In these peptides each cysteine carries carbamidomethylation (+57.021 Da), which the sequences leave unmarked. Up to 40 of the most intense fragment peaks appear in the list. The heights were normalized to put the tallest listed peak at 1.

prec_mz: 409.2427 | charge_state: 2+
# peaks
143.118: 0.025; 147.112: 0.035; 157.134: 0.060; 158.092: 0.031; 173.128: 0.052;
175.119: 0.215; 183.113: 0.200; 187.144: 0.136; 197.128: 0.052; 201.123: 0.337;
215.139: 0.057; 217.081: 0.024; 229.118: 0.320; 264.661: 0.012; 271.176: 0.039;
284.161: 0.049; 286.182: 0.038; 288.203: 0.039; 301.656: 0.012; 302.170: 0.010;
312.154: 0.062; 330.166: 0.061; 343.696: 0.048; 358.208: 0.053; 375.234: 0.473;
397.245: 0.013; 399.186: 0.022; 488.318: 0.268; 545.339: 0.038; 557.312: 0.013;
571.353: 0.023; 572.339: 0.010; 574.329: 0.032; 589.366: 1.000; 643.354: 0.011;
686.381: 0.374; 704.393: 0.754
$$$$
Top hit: LDTLSIR (prob. 50%) / IDTLSIR (prob. 50%)
Neutral mass: 816.471 Da
Peak labels for the leading candidate:
158.092 y(1)-NH3
175.119 y(1)
187.144 int(TL-CO)
197.128 int(TL-H2O)
201.123 a(2)
215.139 int(TL)
217.081 int(DT)
229.118 b(2)
271.176 y(2)-NH3
286.182 y(5)-H2O^2
288.203 y(2)
302.170 a(3)
312.154 b(3)-H2O
330.166 b(3)
343.696 y(6)-H2O^2
358.208 y(3)-NH3
375.234 y(3)
488.318 y(4)
571.353 y(5)-H2O
572.339 y(5)-NH3
589.366 y(5)
686.381 y(6)-H2O
704.393 y(6)

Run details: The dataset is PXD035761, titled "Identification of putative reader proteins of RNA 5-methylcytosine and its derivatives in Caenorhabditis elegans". The material is from Caenorhabditis elegans. The sample: material: whole worm lysate, RNA bait pulldown; time: gravid adult; medium: NGM plates with E. coli HB101. Proteins were digested with trypsin. Mass spectrometer used: Q Exactive. Processing: isotope clusters collapsed and converted to charge 1; other peaks left as measured.